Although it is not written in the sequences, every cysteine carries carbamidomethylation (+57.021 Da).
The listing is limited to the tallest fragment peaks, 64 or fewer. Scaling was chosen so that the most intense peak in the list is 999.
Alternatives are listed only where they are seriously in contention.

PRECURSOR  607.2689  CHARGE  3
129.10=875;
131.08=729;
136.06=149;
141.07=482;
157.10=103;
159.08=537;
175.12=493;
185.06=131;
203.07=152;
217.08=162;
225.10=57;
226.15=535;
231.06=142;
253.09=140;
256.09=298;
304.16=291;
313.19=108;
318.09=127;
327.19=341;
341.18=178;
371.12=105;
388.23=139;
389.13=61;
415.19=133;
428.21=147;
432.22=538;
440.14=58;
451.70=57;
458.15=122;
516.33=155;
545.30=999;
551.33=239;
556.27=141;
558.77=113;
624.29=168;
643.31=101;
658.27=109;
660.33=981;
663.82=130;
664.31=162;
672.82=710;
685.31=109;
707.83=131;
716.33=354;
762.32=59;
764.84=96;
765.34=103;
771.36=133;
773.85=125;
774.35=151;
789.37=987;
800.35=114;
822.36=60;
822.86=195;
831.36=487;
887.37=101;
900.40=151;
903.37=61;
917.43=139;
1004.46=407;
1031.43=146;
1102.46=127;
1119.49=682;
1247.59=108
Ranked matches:
* GTDDSPKDSQEDLQER (almost certain)
Chemical formula: C71H114N22O34
Theoretical neutral mass: 1818.7868 Da
Intensity explained: 82%
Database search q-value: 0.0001
Order not fixed by the main ion series: G1-T2
Marked peaks: 175.12 (y1+ +R) | 304.16 (y2+ +E) | 432.22 (y3+ +Q) | 545.30 (y4+ +L) | 660.33 (y5+ +D) | 789.37 (y6+ +E) | 917.43 (y7+ +Q) | 1004.46 (y8+ +S) | 1119.49 (y9+ +D) | 1247.59 (y10+ +K) | 624.29 (y10++) | 672.82 (y11++ +P) | 716.33 (y12++ +S) | 773.85 (y13++ +D) | 831.36 (y14++ +D) | 159.08 (b2+ +GT) | 389.13 (b4+ +DD) | 903.37 (b9+) | 1031.43 (b10+ +Q) | 415.19 (y3-NH3+) | 643.31 (y5-NH3+) | 771.36 (y6-H2O+) | 900.40 (y7-NH3+) | 1102.46 (y9-NH3+) | 663.82 (y11-H2O++) | 664.31 (y11-NH3++) | 707.83 (y12-NH3++) | 764.84 (y13-H2O++) | 765.34 (y13-NH3++) | 822.36 (y14-H2O++) | 141.07 (b2-H2O+) | 256.09 (b3-H2O+) | 371.12 (b4-H2O+) | 458.15 (b5-H2O+) | 131.08 (a2+) | 185.06 (internal DS-H2O) | 203.07 (internal DS) | 217.08 (internal TD) | 226.15 (internal PK) | 231.06 (internal DD) | 313.19 (internal SPK) | 318.09 (internal DDS) | 341.18 (internal PKD) | 428.21 (internal DSPK) | 556.27 (internal PKDSQ) | 685.31 (internal PKDSQE) | 774.35 (y13++ iso1)

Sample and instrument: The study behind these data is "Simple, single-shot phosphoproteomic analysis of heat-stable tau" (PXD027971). The study covers Macaca mulatta and Rattus norvegicus. Experimental condition: material: dorsolateral prefrontal cortex; time: 28.6 years of age; age group: aged; extract: heat-stable fraction, TiO2 phosphopeptide enrichment. Protease for the digest: trypsin. Instrument used: Q Exactive.